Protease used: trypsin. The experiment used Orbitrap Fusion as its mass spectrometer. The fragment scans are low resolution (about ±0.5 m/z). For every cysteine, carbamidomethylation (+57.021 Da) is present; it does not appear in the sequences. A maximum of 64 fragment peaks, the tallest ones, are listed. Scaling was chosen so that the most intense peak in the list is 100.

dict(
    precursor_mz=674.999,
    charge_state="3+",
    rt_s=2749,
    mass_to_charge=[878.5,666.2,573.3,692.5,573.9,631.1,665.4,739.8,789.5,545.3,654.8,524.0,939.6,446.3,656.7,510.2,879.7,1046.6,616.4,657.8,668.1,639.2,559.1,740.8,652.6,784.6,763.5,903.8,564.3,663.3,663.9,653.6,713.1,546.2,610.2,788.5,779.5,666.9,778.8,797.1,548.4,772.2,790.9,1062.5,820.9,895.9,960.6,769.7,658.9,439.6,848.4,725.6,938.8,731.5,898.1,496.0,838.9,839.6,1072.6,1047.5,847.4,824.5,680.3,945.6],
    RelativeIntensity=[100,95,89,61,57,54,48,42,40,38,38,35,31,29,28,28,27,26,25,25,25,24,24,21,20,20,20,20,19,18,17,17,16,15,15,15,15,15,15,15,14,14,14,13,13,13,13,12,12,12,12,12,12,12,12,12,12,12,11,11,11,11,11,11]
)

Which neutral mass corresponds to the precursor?
Taking the proton mass 1.00728 off the m/z and then multiplying by 3 gives 2021.975 Da.

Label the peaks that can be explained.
[(878.5, "y8+"), (666.2, "b12++"), (573.3, "b10++"), (692.5, "y6+"), (631.1, "b11++"), (739.8, "b13++"), (789.5, "b14++"), (545.3, "y5+"), (524.0, "b9++"), (446.3, "y4+"), (1046.6, "b9+"), (763.5, "y7+"), (546.2, "y5+ M+1"), (898.1, "y16++"), (1047.5, "b9+ M+1")]

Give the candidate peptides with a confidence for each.
DLGVHTEMYVDAFVDIAK (high)

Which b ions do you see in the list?
b9, b10, b11, b12, b13 and b14.

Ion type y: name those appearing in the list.
y4, y5, y6, y7, y8 and y16.